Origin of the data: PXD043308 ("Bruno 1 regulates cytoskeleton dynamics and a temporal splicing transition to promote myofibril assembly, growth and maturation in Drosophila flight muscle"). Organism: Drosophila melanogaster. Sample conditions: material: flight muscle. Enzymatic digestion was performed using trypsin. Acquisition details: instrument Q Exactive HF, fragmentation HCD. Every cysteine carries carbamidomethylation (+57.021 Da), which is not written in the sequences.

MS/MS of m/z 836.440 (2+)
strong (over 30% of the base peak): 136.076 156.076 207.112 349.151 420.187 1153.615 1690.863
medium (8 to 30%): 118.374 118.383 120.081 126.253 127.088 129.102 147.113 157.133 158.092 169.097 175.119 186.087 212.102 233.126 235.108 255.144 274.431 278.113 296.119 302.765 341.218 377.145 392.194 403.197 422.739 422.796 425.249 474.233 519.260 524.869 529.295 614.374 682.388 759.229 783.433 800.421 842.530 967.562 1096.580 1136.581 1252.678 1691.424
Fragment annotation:
156.076 y1 +H
255.144 y2 +V
425.249 y4 +AV
682.388 y7 +SAV
783.433 y8 +T
967.562 y10 +AI
1096.580 y11 +E
1153.615 y12 +G
1252.678 y13 +V
235.108 b2 +AY
349.151 b3 +N
420.187 b4 +A
519.260 b5 +V
207.112 a2
392.194 a4
158.092 int(NA-CO)
186.087 int(NA)
278.113 int(YN)
341.218 int(AVAV)
136.076 immonium Y
Proposed sequence: AYNAVGEAITSAVAVVH
ID confidence: 99%
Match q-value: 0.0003
Protein's organism: Drosophila melanogaster
Neutral mass: 1670.865 Da
Order not shown by the fragments: A1-Y2, A8-I9, S11-V13, A14-V15